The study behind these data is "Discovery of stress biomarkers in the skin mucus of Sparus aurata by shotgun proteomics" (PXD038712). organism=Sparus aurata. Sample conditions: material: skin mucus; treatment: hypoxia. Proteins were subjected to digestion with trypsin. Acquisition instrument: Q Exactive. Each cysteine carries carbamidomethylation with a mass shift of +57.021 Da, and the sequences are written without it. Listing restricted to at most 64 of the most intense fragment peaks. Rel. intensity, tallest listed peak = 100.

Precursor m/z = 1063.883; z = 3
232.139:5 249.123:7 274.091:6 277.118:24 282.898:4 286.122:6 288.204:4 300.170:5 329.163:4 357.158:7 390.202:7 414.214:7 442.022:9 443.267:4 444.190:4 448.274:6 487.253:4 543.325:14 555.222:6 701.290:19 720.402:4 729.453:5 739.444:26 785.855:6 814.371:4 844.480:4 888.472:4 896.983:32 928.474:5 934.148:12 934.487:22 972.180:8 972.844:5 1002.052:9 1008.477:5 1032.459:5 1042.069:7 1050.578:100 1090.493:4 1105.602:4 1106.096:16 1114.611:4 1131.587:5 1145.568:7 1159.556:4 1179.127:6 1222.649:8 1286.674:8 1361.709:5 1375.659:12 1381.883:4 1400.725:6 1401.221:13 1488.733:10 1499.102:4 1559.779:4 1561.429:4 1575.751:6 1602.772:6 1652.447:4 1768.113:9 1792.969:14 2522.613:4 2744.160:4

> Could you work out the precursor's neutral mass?
The neutral mass is 3188.627 Da, from (m/z − 1.00728) × 3.

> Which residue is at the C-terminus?
The residue is arginine (R).

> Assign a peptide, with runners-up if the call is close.
* FELPMGASEQPPLPQQTQNQTKPVPTIGR, confident

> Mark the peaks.
232.139 [y2] | 543.325 [y5] | 739.444 [y7] | 720.402 [y13++] | 1792.969 [y16] | 896.983 [y16++] | 1002.052 [y18++] | 1050.578 [y19++] | 1114.611 [y20++] | 1179.127 [y21++] | 1222.649 [y22++] | 1286.674 [y24++] | 1400.725 [y26++] | 934.148 [y26+++] | 277.118 [b2] | 390.202 [b3] | 487.253 [b4] | 1090.493 [b10] | 888.472 [y16-NH3++] | 1042.069 [y19-NH3++] | 1105.602 [y20-H2O++] | 1106.096 [y20-NH3++] | 249.123 [a2] | 286.122 [int PMG] | 357.158 [int PMGA] | 444.190 [int PMGAS] | 934.487 [y26+++ 13C] | 1401.221 [y26++ 13C]